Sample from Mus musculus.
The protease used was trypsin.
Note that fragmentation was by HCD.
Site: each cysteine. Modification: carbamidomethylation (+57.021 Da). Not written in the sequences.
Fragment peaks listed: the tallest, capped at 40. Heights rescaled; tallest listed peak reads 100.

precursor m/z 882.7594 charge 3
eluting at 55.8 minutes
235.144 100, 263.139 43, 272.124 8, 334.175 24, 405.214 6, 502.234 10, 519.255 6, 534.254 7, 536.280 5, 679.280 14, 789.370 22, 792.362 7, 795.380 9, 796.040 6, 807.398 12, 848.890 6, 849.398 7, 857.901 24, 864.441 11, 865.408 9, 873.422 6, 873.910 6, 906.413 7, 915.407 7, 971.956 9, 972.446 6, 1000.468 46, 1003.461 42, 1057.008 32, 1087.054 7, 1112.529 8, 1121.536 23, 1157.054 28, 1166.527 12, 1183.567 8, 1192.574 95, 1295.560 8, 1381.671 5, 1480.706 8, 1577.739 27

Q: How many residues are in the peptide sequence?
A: Peptide length = 24 residues.

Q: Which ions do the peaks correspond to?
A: a2 at 235.14 | b2 at 263.14 | internal-AAE at 272.12 | b3 at 334.18 | b4 at 405.21 | y9^2+ at 502.23 | y5 at 519.26 | b5 at 534.25 | y6 at 679.28 | y14^2+ at 789.37 | y7 at 792.36 | y22^3+ at 795.38 | y15-H2O^2+ at 848.89 | y15-NH3^2+ at 849.40 | y15^2+ at 857.90 | y8 at 906.41 | y16^2+ at 915.41 | y17^2+ at 971.96 | y18^2+ at 1000.47 | y9 at 1003.46 | y19^2+ at 1057.01 | y20-H2O^2+ at 1112.53 | y20^2+ at 1121.54 | y21^2+ at 1157.05 | y10 at 1166.53 | y22-H2O^2+ at 1183.57 | y22^2+ at 1192.57 | y11 at 1295.56 | y14 at 1577.74

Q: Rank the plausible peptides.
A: {"YVAAELGLDHPGKEYPNICAGTDR": "confident"}